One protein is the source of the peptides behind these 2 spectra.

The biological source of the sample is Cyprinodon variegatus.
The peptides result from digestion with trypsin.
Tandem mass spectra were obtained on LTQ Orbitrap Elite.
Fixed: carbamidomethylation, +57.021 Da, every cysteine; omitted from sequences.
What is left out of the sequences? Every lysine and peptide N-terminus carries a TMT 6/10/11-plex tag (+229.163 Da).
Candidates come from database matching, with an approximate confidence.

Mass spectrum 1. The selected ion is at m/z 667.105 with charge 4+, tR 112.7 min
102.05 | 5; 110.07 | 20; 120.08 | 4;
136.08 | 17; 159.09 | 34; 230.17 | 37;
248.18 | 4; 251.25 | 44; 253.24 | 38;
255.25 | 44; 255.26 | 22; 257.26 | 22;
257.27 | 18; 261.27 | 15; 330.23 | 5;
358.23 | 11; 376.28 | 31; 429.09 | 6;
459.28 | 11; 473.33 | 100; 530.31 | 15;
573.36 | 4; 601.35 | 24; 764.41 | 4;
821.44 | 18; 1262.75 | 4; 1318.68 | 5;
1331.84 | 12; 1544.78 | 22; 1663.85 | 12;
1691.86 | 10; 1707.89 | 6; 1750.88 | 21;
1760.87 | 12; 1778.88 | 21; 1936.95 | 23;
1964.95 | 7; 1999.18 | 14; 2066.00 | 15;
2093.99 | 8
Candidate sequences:
- QTAAYGHFGRPEFSWEVPK: 99%
Interpreted peaks:
- 102.05: imm. E
- 110.07: imm. H
- 120.08: imm. F
- 136.08: imm. Y
- 159.09: imm. W
- 230.17: tag ion
- 330.23: a1
- 358.23: b1
- 376.28: y1
- 459.28: b2
- 473.33: y2
- 530.31: b3
- 573.36: a4
- 601.35: b4
- 764.41: b5
- 821.44: b6
- 1318.68: b10
- 1544.78: b12
- 1663.85: a13
- 1691.86: b13
- 1707.89: y12
- 1750.88: a14
- 1760.87: b14-H2O
- 1778.88: b14
- 1936.95: a15
- 1964.95: b15
- 2066.00: a16
- 2093.99: b16

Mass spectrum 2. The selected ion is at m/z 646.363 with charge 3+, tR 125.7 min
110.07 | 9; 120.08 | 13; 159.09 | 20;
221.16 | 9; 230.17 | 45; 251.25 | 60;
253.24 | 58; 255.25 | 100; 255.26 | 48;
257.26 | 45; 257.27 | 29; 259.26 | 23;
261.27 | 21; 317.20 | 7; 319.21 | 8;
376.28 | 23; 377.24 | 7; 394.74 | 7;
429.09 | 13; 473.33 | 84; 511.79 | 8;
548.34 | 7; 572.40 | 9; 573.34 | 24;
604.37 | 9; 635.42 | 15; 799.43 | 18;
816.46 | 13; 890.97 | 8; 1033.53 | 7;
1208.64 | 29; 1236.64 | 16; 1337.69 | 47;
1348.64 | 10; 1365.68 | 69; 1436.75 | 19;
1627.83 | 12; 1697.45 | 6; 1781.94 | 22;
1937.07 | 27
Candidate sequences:
- FGRPEFSWEVPK: 99%
Interpreted peaks:
- 120.08: imm. F
- 159.09: imm. W
- 230.17: tag ion
- 376.28: y1
- 377.24: b1
- 473.33: y2
- 572.40: y3
- 573.34: b3-NH3
- 799.43: b5-NH3
- 816.46: b5
- 1033.53: b7-NH3
- 1208.64: a8
- 1236.64: b8
- 1337.69: a9
- 1365.68: b9
- 1937.07: parent

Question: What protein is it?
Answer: S-adenosylmethionine synthase (A0A3Q2E5V5).

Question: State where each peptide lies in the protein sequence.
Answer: QTAAYGHFGRPEFSWEVPK (365-383), FGRPEFSWEVPK (372-383).

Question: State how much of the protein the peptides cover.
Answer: 19 of its 387 residues (5%).